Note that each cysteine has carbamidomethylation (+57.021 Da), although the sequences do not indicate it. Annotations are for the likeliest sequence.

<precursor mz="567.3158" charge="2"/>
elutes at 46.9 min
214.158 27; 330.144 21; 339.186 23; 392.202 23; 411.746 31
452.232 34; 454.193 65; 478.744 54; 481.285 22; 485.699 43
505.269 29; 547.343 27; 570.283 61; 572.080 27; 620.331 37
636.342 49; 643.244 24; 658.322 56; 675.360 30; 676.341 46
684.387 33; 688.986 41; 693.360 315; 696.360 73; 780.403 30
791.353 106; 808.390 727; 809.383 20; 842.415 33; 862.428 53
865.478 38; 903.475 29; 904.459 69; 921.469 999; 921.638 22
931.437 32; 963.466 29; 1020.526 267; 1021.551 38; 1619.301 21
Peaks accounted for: 452.232 -> y8-H2O++ | 505.269 -> y4-NH3 | 636.342 -> y5 | 676.341 -> y6-NH3 | 693.360 -> y6 | 791.353 -> y7-NH3 | 808.390 -> y7 | 903.475 -> y8-H2O | 904.459 -> y8-NH3 | 921.469 -> y8
What it could be:
1) IVIDGNAIYR, probability 90%
Modified residues: none
Molecular formula: C51H84N14O15
Calculated monoisotopic mass: 1132.6241 Da
Bonds covered: 4 of 9
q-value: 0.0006
Precursor neutral mass: 1132.617 Da
Residues the ladder does not order: I1-V2, N6-R10

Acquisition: Peptides were generated by digestion with trypsin. Note that the instrument was timsTOF Pro.